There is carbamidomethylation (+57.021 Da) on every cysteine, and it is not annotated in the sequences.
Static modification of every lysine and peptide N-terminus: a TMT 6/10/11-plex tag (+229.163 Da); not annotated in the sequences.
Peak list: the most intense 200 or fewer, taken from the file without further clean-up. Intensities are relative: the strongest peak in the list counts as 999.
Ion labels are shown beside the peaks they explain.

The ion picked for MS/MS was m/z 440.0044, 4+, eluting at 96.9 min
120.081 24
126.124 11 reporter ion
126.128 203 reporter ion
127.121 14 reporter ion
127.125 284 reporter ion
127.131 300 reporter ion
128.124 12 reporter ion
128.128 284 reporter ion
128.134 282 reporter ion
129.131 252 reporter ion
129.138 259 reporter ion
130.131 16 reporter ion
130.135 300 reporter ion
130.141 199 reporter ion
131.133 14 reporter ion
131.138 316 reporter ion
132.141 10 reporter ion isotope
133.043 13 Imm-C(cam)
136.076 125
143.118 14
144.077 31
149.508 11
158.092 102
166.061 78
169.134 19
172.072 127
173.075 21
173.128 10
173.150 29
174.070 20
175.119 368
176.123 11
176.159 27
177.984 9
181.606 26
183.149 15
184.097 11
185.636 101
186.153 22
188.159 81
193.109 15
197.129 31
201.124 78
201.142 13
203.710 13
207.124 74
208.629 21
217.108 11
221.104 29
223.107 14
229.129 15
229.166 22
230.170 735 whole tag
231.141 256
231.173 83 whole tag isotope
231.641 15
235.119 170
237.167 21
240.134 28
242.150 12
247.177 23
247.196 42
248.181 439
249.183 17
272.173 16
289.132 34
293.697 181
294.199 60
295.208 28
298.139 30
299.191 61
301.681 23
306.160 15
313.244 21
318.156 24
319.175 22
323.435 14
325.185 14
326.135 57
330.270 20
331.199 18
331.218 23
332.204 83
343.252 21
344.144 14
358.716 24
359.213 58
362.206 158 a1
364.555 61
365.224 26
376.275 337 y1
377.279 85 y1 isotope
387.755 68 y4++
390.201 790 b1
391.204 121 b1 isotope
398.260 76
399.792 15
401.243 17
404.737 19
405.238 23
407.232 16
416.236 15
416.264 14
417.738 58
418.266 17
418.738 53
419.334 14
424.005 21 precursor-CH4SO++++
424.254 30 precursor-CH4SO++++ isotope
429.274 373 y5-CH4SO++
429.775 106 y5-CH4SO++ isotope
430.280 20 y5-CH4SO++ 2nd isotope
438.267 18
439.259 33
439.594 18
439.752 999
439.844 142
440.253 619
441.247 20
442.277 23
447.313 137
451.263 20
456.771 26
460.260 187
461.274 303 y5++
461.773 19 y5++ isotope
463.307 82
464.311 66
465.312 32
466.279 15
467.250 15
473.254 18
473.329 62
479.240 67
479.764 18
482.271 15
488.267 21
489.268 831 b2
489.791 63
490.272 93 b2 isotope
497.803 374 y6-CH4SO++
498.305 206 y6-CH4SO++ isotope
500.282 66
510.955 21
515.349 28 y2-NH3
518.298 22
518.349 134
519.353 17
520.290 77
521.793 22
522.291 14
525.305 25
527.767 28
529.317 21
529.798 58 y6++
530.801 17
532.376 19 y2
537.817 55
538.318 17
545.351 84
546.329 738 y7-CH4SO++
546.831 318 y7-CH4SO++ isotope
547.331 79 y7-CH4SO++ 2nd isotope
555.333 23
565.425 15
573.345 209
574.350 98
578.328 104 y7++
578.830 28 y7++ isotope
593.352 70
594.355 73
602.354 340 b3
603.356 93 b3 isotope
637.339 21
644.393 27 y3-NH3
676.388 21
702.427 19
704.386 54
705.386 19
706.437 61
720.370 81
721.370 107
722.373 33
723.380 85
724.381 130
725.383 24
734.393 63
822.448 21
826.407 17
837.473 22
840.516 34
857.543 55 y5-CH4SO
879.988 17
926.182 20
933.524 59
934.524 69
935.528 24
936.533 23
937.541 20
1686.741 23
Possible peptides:
* CVLPHM(ox)IERK (0.99)
Modified residues: oxidation on M6 | Precursor error: -0.5 ppm | Bonds covered: 8 of 9 | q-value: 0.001 | Measured neutral mass: 1755.988 Da

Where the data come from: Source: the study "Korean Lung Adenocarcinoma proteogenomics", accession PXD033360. Derived from Homo sapiens. Protein digestion was performed with trypsin. Spectra from Q Exactive, fragmentation method HCD.